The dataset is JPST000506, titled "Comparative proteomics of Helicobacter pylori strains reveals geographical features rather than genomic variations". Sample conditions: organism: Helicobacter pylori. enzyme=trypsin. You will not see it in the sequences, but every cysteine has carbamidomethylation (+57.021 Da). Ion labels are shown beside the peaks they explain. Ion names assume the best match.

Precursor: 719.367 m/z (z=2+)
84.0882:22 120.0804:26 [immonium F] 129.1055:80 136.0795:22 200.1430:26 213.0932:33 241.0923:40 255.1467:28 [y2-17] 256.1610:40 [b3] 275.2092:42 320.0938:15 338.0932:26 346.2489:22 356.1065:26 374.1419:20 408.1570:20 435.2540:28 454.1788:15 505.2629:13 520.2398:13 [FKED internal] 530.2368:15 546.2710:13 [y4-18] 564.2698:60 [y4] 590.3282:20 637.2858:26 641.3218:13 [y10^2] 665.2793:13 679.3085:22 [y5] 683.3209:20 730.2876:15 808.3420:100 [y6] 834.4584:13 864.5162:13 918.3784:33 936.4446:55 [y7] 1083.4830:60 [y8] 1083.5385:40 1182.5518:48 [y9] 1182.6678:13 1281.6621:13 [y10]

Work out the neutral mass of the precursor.
Taking the proton mass 1.00728 off the m/z and then multiplying by 2 gives 1436.719 Da.

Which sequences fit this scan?
GVVVFKEDEYPR
Chance of being right: 0.99

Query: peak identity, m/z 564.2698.
At m/z 564.2698 the ion is y4, which denotes the last 4 residues (EYPR), charge 1+.

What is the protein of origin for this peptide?
Acetyl-CoA acetyltransferase (AM496_06890, A0ABD4B4R1, Helicobacter pylori), residues 209 to 220; number of other genes with the same peptide: 32.

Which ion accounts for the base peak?
Peak at m/z 808.3420, assigned y6: the last 6 residues (EDEYPR), charge 1+.

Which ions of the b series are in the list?
b3.